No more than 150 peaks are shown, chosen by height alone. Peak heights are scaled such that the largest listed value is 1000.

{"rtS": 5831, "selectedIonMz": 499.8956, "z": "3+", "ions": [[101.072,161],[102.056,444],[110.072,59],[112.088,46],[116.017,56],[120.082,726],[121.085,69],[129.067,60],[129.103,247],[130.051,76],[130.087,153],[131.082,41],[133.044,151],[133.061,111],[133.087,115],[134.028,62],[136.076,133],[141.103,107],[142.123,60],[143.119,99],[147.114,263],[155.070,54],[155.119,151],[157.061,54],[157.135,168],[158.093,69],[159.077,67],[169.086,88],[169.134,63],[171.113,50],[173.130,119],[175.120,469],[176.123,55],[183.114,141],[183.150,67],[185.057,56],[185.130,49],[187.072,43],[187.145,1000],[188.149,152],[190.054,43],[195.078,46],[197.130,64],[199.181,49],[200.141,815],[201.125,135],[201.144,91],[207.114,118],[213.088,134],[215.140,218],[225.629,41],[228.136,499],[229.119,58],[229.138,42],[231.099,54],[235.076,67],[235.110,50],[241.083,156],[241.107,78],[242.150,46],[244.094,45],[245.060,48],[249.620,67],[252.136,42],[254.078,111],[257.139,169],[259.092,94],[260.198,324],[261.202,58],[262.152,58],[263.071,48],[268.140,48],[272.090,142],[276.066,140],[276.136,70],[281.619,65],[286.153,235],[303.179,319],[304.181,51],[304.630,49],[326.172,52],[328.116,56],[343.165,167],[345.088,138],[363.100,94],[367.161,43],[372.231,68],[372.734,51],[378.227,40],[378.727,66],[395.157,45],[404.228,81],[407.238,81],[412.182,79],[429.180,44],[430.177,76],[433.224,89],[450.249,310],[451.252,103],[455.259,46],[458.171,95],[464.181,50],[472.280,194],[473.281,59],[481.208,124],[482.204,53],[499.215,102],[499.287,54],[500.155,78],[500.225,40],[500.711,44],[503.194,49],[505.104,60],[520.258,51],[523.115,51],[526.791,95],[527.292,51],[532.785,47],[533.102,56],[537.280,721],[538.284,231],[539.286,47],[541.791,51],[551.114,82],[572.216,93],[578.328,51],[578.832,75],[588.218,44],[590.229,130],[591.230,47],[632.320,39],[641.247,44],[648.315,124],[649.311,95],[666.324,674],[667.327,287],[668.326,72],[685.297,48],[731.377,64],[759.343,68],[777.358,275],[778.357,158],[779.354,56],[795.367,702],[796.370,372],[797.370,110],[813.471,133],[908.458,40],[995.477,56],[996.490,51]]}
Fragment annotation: 101.072 imm(Q) | 102.056 imm(E) | 112.088 imm(R-NH3) | 120.082 imm(F) | 121.085 imm(F) 13C | 133.044 imm(C(cam)) | 158.093 y1-NH3 | 173.130 internal-SI-CO | 175.120 y1 | 176.123 y1 13C | 183.114 internal-SI-H2O | 200.141 a2 | 201.125 internal-SI | 201.144 a2 13C | 207.114 internal-SF-CO | 225.629 y3++ | 228.136 b2 | 229.119 internal-IN[Deamidated] | 229.138 b2 13C | 231.099 internal-EE-CO | 235.110 internal-SF | 241.083 internal-EE-H2O | 259.092 internal-EE | 276.066 internal-N[Deamidated]C[Carbamidomethyl] | 276.136 internal-FQ | 286.153 y2-NH3 | 303.179 y2 | 304.181 y2 13C | 343.165 b3 | 345.088 internal-N[Deamidated]C[Carbamidomethyl]S-H2O | 363.100 internal-N[Deamidated]C[Carbamidomethyl]S | 433.224 y3-NH3 | 450.249 y3 | 451.252 y3 13C | 503.194 b4 | 520.258 y4-NH3 | 537.280 y4 | 538.284 y4 13C | 539.286 y4 13C2 | 572.216 b5-H2O | 590.229 b5 | 591.230 b5 13C | 648.315 y5-H2O | 666.324 y5 | 667.327 y5 13C | 668.326 y5 13C2 | 685.297 b6-H2O | 777.358 y6-H2O | 778.357 y6-H2O 13C | 779.354 y6-H2O 13C2 | 795.367 y6 | 796.370 y6 13C | 797.370 y6 13C2 | 908.458 y7 | 995.477 y8
First choice: NIN[Deamidated]C[Carbamidomethyl]SIEESFQR
How sure: tentative, 60%
Lower-ranked matches: N[Deamidated]INC[Carbamidomethyl]SIEESFQR, tentative, 40%
These differ only in where the modification sits.
Organism: Homo sapiens; Measured neutral mass: 1496.665 Da

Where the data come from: Sample: Homo sapiens. Conditions of this sample: method: Q Exactive, LC-MS/MS. The protein sample was treated with trypsin for digestion. MS/MS fragmentation: HCD.